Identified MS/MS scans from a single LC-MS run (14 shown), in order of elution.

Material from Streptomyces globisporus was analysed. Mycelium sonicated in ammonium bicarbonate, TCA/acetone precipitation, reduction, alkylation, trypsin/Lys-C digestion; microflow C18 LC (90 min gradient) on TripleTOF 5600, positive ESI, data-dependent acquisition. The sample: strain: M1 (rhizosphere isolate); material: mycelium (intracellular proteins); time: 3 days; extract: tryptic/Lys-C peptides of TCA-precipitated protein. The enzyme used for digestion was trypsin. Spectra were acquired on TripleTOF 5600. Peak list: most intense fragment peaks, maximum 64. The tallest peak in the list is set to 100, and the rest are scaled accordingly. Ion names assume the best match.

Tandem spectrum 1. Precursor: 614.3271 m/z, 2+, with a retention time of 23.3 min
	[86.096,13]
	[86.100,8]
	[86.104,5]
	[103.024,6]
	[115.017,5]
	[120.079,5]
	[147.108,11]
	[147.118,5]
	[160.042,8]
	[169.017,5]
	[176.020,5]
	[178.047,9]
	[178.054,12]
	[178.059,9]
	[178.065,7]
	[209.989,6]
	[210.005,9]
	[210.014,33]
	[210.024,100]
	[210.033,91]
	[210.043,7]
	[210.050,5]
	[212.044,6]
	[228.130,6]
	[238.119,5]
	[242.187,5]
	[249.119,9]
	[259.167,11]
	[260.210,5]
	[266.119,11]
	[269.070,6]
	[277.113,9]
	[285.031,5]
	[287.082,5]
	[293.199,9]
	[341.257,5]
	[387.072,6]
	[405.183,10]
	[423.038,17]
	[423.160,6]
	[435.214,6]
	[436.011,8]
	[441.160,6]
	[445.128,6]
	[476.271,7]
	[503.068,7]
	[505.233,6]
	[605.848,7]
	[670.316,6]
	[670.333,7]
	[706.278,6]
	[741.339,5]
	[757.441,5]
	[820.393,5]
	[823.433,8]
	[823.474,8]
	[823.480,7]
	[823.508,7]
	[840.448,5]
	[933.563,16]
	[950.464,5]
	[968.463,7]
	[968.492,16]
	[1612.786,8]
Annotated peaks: 823.480 y7; 476.271 y8^2 +Q; 277.113 b2 +FE; 405.183 b3 +Q; 741.339 b6 +HQA; 968.463 b8 +QV; 242.187 y2-18; 341.257 y3-18; 950.464 b8-18; 249.119 a2; 86.096 imm. L/I; 120.079 imm. F
Shortlist: {"FEQHQAQVIK": "90%"}
Molecular formula: C55H86N16O16
Explained intensity: 13%

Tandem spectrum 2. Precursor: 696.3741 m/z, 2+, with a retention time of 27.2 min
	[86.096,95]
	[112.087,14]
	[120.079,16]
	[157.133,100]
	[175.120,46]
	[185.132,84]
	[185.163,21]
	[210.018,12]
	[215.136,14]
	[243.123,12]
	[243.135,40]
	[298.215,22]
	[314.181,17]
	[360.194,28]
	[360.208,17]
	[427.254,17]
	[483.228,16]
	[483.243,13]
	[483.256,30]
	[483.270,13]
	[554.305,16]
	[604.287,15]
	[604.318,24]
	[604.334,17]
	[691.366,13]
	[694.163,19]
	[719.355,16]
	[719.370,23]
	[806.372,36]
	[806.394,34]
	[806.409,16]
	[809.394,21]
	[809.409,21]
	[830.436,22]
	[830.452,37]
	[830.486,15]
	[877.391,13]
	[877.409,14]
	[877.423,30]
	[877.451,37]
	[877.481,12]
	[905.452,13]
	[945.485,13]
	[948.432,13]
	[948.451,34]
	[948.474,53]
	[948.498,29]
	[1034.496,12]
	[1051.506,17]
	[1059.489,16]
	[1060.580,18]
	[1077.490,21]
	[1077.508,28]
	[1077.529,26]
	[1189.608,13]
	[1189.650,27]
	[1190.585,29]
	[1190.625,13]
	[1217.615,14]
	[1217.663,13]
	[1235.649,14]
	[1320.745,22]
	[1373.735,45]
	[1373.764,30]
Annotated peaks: 175.120 y1 +R; 360.194 y3 +GQ; 483.243 y9^2; 604.318 y11^2 +LE; 185.132 b2 +AI; 298.215 b3 +L; 427.254 b4 +E; 1217.615 b12; 719.355 y6-17; 806.394 y7-17; 877.423 y8-17; 948.474 y9-17; 1077.508 y10-17; 1189.608 y11-18; 1190.585 y11-17; 157.133 a2; 243.135 internal LE; 86.096 imm. L/I; 112.087 imm. R-17
Shortlist: {"AILEAASGYRGQR": "90%"}
Molecular formula: C59H98N20O19
Explained intensity: 44%

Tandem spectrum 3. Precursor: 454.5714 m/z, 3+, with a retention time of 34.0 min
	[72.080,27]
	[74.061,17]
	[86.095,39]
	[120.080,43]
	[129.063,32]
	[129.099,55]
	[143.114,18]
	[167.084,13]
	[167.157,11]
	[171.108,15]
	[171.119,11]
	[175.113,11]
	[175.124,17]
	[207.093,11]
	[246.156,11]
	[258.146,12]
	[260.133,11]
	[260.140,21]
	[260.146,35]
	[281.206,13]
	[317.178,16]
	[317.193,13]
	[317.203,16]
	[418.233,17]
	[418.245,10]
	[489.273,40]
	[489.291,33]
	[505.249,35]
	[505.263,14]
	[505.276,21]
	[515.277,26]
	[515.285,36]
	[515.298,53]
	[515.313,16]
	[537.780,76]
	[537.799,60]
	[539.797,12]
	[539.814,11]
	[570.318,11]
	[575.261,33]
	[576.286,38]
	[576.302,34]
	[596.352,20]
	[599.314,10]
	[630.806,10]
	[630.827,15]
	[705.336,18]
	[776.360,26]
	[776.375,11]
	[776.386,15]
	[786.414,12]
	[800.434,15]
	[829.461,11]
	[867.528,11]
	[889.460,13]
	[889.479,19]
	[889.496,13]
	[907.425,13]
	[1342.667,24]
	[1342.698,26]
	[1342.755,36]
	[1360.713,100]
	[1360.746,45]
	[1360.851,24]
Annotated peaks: 246.156 y2 +AR; 317.193 y3 +A; 505.249 y5 +GM; 576.286 y6 +A; 705.336 y7 +E; 776.375 y8 +A; 889.460 y9 +L; 537.799 y11^2 +GK; 630.827 y12^2 +W; 786.414 b7; 74.061 a1; 260.140 a2; 86.095 imm. L/I
Shortlist: {"TWGKLAEAGMAAR": "99%"}
Molecular formula: C59H96N18O17S
Explained intensity: 20%

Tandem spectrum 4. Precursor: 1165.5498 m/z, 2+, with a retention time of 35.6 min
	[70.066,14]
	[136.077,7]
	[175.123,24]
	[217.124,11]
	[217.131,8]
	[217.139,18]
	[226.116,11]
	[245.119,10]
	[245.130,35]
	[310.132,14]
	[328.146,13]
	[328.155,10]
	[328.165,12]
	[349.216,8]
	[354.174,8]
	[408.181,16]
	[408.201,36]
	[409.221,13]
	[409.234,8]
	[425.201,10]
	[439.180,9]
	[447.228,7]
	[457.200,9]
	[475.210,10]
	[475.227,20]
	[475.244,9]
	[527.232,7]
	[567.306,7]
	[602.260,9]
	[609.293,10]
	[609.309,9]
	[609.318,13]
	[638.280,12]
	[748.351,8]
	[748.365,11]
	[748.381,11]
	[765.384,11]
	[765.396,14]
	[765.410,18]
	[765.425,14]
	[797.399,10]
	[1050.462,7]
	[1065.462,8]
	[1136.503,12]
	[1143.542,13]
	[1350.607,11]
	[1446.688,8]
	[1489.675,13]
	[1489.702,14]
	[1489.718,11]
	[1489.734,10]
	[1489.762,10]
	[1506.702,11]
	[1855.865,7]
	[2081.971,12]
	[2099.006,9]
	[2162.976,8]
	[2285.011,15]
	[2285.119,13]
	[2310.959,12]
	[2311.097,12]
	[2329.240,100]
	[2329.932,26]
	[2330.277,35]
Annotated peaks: 409.221 y3 +YAR; 609.293 y5 +AE; 765.396 y6 +R; 1506.702 y13; 1855.865 y16 +YVS; 328.146 b3 +(+42.01)-STP; 475.227 b4 +F; 638.280 b5 +Y; 748.381 y6-17; 1065.462 y9-17; 1136.503 y10-17; 1489.675 y13-17; 2081.971 y18-18; 310.132 b3-18; 457.200 b4-18; 354.174 internal PQQ; 70.066 imm. P; 136.077 imm. Y
Shortlist: {"(+42.01)-STPFYVSPQQAMADRAEYAR": "90%"}
Molecular formula: C102H152N28O33S
Explained intensity: 23%

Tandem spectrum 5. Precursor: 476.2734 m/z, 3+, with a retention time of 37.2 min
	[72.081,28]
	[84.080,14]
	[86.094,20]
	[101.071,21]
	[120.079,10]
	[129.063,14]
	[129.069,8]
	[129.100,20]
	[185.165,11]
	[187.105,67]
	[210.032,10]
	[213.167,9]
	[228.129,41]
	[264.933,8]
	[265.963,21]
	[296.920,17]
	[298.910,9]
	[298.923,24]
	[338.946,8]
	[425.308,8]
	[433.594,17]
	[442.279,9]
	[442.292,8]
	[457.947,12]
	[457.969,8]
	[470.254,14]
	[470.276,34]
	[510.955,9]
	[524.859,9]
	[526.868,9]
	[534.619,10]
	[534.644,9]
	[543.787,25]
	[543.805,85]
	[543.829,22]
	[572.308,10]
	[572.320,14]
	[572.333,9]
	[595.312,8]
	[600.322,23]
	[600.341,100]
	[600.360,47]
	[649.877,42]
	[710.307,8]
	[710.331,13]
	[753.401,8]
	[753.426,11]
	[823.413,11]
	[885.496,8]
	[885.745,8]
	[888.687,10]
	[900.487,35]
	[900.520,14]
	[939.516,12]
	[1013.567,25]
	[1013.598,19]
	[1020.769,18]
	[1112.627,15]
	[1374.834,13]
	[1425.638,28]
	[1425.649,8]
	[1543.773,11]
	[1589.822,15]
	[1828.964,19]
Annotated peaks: 187.105 y2 +PA; 939.516 y8; 543.805 y9^2 +F; 600.341 y10^2 +L; 649.877 y11^2 +V; 1112.627 b10; 101.071 a2; 470.276 precursor-18^3; 753.426 internal PRLEEK; 72.081 imm. V; 84.080 imm. K-17; 86.094 imm. L/I; 120.079 imm. F
Shortlist: {"GAVLFPRLEEKPA": "99%"}
Molecular formula: C66H107N17O18
Explained intensity: 38%

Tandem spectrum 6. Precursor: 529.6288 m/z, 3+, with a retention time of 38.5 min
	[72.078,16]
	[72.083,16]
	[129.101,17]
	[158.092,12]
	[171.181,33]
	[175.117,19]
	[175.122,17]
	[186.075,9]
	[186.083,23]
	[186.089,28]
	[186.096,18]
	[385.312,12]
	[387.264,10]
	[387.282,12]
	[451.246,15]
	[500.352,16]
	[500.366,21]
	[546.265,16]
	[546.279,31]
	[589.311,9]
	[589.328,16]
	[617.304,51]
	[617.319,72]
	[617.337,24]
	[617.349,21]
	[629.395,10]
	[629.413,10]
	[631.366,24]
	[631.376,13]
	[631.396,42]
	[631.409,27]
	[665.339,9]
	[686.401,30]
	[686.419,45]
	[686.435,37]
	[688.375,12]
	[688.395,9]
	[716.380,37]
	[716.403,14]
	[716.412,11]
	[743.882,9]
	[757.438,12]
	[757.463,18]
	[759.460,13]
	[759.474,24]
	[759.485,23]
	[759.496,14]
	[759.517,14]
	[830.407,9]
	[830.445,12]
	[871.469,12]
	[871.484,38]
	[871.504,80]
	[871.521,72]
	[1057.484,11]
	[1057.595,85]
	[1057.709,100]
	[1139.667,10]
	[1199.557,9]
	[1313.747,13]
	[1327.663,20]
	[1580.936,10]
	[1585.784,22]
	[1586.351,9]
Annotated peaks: 175.117 y1 +R; 387.264 y3 +LV; 500.352 y4 +I; 629.395 y5 +E; 686.419 y6 +G; 757.463 y7 +A; 871.504 y8 +N; 546.279 b5; 617.319 b6 +A; 716.380 b7 +V; 158.092 y1-17; 72.083 imm. V
Shortlist: {"RFGGQAVNAGEILVR": "99%"}
Molecular formula: C69H115N23O20
Explained intensity: 24%

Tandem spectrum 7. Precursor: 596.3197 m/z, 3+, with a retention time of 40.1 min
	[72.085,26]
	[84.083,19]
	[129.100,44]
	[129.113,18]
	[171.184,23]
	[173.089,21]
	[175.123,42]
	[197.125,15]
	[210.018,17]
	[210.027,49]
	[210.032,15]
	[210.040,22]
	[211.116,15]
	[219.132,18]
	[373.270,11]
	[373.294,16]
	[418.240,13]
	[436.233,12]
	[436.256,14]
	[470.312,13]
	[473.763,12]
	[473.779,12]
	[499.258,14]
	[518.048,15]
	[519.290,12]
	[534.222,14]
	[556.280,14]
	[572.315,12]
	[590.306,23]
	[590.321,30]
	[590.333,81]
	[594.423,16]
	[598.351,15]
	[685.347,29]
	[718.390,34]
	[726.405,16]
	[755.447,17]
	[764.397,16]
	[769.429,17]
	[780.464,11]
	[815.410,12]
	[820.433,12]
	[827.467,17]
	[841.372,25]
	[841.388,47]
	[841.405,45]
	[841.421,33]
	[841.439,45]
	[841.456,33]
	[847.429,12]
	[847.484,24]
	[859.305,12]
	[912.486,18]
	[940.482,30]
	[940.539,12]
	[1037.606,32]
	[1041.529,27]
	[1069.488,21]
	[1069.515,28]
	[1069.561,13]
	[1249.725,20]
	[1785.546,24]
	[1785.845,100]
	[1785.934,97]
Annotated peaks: 418.240 y4; 519.290 y5 +T; 590.321 y6 +A; 473.763 y9^2 +VEK; 499.258 b5; 841.421 b9; 940.482 b10 +V; 1069.515 b11 +E; 685.347 b14^2 +KAT; 572.315 y6-18; 211.116 b2-17; 590.306 b12-18^2; 912.486 a10; 1041.529 a11; 129.113 imm. R
Shortlist: {"AREAAVAGDVEKATTAAR": "90%"}
Molecular formula: C73H127N25O27
Explained intensity: 20%

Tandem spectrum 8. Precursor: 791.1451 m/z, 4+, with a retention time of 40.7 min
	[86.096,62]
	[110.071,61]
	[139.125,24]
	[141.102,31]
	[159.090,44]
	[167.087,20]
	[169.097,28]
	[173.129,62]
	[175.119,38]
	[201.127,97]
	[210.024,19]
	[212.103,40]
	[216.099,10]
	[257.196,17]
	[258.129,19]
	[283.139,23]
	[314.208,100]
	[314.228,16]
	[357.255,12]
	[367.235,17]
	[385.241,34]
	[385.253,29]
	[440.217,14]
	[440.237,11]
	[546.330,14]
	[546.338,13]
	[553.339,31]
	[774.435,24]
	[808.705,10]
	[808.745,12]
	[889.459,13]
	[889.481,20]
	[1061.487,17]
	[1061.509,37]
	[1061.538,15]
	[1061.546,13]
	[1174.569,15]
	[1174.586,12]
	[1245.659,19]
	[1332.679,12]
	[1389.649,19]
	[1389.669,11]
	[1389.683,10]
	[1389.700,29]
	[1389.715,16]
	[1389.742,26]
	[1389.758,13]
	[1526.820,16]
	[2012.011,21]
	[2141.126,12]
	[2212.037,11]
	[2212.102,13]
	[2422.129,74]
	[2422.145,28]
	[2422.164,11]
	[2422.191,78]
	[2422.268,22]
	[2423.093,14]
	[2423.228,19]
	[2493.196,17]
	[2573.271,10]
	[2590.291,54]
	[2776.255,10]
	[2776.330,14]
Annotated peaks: 175.119 y1 +R; 546.338 y5; 774.435 y7 +EV; 889.481 y8 +D; 1061.509 y10 +GD; 1174.586 y11 +L; 1245.659 y12 +A; 1332.679 y13 +S; 1389.700 y14 +G; 2212.037 y22; 201.127 b2 +SI; 314.208 b3 +I; 385.241 b4 +A; 2573.271 y26-18; 367.235 b4-18; 173.129 a2; 141.102 internal PA-28; 169.097 internal PA; 212.103 internal PN; 216.099 internal NT; 283.139 internal APN; 86.096 imm. L/I; 110.071 imm. H; 159.090 imm. W
Shortlist: {"SIIAWPAPNAQNTEAAHGSALGDDEVAATKR": "90%"}
Molecular formula: C135H213N41O47
Explained intensity: 51%

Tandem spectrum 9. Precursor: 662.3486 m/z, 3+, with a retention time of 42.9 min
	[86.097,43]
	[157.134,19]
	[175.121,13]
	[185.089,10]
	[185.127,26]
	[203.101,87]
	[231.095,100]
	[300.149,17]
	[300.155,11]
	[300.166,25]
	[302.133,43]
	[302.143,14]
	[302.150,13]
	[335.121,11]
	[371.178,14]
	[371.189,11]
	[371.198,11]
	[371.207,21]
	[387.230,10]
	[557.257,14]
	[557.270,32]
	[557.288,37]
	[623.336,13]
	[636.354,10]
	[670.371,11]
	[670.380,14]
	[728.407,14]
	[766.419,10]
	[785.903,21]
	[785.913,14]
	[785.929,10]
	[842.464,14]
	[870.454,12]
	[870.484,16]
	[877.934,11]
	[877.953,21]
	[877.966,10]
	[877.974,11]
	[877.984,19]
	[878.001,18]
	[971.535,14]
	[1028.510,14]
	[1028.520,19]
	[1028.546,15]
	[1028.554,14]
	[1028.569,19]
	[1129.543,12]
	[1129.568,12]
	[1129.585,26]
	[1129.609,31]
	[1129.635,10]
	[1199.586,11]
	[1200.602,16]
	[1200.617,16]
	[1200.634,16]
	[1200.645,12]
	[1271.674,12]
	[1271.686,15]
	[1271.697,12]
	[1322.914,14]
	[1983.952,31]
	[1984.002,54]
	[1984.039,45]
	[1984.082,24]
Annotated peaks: 175.121 y1 +R; 557.288 y5; 670.371 y6 +L; 870.484 y8 +SL; 971.535 y9 +T; 1028.546 y10 +G; 1129.585 y11 +T; 1200.634 y12 +A; 1271.674 y13 +A; 728.407 y15^2 +AL; 785.913 y16^2 +D; 842.464 y17^2 +L; 877.974 y18^2 +A; 231.095 b2 +TE; 302.133 b3 +A; 766.419 y7-17; 203.101 a2; 300.155 internal ALD; 86.097 imm. L/I
Shortlist: {"TEALDALAATGTSLLGTSHR": "99%"}
Molecular formula: C83H141N25O31
Explained intensity: 39%

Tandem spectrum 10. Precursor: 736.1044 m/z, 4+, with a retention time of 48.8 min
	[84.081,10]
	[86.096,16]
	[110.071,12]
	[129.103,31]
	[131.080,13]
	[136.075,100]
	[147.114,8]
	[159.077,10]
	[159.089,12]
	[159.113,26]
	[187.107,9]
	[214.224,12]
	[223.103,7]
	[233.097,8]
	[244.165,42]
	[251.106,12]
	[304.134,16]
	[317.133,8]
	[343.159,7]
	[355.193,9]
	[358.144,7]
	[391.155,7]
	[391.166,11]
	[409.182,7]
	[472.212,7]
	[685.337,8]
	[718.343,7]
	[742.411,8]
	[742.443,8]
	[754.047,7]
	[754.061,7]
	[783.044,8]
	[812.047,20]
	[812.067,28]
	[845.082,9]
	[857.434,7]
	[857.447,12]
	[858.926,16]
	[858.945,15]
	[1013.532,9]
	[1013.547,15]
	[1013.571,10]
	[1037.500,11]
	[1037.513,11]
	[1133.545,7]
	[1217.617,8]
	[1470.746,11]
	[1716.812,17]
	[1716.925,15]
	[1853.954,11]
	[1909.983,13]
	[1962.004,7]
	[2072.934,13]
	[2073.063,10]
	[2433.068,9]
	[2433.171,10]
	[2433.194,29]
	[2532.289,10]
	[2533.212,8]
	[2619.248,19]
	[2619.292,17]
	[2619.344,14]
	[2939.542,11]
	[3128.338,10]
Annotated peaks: 147.114 y1 +K; 244.165 y2 +P; 742.411 y6; 857.447 y7 +D; 1013.547 y9 +GV; 858.926 y15^2; 1853.954 y16 +H; 1037.500 y18^2 +YG; 754.047 y20^3 +SV; 783.044 y21^3 +S; 812.067 y22^3 +S; 2533.212 y23 +V; 845.082 y23^3; 159.077 b2 +GT; 129.103 y1-18; 355.193 y3-17; 304.134 b3-18; 391.166 b4-18; 131.080 a2; 159.113 internal SV-28; 187.107 internal SV; 84.081 imm. K-17; 86.096 imm. L/I; 110.071 imm. H; 136.075 imm. Y; 159.089 imm. W
Shortlist: {"GTYSVSSSVYGHPEDFSKGVDWIAQPK": "99%"}
Molecular formula: C133H193N33O43
Explained intensity: 52%

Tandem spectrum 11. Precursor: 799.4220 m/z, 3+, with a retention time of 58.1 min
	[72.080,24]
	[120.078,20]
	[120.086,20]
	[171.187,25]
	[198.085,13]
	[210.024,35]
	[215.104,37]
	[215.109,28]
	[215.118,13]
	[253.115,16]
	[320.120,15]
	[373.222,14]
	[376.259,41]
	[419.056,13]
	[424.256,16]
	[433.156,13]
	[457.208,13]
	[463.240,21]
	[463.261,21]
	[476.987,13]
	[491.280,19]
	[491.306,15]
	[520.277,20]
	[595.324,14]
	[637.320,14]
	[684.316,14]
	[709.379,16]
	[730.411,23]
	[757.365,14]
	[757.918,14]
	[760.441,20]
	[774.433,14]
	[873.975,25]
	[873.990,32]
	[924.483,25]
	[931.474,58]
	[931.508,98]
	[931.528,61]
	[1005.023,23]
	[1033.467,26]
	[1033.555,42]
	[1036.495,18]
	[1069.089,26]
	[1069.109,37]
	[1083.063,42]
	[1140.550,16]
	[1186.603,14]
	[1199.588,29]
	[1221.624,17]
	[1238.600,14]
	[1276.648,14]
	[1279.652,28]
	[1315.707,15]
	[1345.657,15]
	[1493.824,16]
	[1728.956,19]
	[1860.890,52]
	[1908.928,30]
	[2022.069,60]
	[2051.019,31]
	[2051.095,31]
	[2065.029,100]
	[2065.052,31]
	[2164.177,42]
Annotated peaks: 1908.928 y19; 2022.069 y20 +I; 730.411 b7; 1221.624 b12; 774.433 b15^2 +RGI; 873.975 b17^2 +AQ; 931.474 b18^2 +D; 1005.023 b19^2 +F; 1083.063 b21^2 +GV; 215.104 y2-17; 709.379 b14-17^2; 1728.956 b17-18; 72.080 imm. V; 120.078 imm. F
Shortlist: {"FRAIGQGYASGLRGIAQDFGVNV": "90%"}
Molecular formula: C107H166N32O31
Explained intensity: 24%

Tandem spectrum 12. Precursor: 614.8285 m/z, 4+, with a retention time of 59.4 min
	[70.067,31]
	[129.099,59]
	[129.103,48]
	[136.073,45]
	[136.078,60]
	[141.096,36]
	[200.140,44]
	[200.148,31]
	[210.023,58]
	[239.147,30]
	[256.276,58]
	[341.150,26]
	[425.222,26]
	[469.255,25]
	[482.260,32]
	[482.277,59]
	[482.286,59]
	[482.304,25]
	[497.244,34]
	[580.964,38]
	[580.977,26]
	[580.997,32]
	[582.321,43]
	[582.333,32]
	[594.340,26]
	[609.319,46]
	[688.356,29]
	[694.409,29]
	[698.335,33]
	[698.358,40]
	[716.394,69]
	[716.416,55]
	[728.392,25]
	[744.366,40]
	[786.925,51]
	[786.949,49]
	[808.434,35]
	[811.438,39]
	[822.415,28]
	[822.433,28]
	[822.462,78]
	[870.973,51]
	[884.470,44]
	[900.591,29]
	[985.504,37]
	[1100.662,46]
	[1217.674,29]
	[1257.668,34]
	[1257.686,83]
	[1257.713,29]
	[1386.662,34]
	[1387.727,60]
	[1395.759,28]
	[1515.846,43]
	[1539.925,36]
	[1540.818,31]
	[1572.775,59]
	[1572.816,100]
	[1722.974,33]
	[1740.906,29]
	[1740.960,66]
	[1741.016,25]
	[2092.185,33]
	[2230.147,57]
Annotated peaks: 1100.662 y9; 594.340 y10^2 +S; 1387.727 y12 +EA; 1572.816 y14 +GQ; 786.925 y14^2; 822.433 y15^2 +A; 1740.906 y16 +P; 870.973 y16^2; 580.977 y16^3; 482.277 b4; 884.470 b8; 698.358 b6-18; 70.067 imm. P
Shortlist: {"RLPDFSPAGQEASAELLRETLR": "90%"}
Molecular formula: C106H174N32O35
Explained intensity: 22%

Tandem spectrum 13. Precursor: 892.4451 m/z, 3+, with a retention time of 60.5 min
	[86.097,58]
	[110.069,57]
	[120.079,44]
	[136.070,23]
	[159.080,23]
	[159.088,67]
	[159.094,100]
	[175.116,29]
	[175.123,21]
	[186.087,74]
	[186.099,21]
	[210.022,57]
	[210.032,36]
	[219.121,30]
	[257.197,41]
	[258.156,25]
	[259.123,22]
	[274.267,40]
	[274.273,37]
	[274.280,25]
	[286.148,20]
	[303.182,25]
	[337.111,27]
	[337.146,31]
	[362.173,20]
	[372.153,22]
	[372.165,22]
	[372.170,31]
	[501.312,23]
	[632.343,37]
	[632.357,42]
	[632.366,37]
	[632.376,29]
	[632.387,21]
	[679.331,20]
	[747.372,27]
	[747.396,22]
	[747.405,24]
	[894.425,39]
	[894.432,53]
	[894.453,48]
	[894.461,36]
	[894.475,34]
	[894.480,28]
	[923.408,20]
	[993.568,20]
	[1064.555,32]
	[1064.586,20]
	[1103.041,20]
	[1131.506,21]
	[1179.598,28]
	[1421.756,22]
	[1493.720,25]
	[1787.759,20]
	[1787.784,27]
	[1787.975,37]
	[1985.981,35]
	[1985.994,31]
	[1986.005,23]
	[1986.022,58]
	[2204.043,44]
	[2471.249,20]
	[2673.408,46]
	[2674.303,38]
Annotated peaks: 175.116 y1 +R; 303.182 y3 +AG; 501.312 y5 +VV; 632.357 y6 +M; 747.372 y7 +D; 894.453 y8 +F; 1064.555 y10 +AV; 1179.598 y11 +D; 1103.041 y20^2; 186.087 b2 +GQ; 372.165 b3 +W; 286.148 y3-17; 362.173 internal VFD; 86.097 imm. L/I; 110.069 imm. H; 120.079 imm. F; 159.094 imm. W
Shortlist: {"GQWVAFPTHTELEDAVFDMVVAGR": "90%"}
Molecular formula: C121H179N31O36S
Explained intensity: 31%

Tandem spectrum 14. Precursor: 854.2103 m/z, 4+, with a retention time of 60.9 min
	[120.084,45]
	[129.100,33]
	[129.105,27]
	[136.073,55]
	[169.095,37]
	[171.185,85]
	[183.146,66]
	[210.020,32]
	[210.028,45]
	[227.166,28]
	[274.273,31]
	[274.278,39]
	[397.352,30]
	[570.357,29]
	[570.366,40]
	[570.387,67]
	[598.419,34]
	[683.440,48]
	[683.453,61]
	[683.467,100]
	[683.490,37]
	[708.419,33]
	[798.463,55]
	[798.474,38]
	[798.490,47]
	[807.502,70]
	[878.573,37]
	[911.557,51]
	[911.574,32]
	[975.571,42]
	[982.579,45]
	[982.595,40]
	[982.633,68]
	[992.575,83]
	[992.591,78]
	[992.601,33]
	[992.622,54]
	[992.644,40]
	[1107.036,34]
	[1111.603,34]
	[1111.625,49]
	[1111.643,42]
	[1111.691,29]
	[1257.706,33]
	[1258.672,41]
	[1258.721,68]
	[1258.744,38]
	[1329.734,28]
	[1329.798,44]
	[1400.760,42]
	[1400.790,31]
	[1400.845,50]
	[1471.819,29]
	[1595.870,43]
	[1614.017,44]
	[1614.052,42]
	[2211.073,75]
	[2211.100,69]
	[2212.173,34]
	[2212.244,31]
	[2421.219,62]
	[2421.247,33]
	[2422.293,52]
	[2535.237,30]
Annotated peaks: 570.366 y5; 683.453 y6 +L; 798.490 y7 +D; 911.574 y8 +L; 982.595 y9 +A; 1111.643 y10 +E; 1258.721 y11 +F; 1329.734 y12 +A; 1400.790 y13 +A; 1471.819 y14 +A; 807.502 b8; 992.591 b10 +AN; 975.571 b10-17; 136.073 imm. Y
Shortlist: {"ILAKNPAVANPLGEEFDYAAAFEALDLPAVKR": "90%"}
Molecular formula: C157H245N39O46
Explained intensity: 23%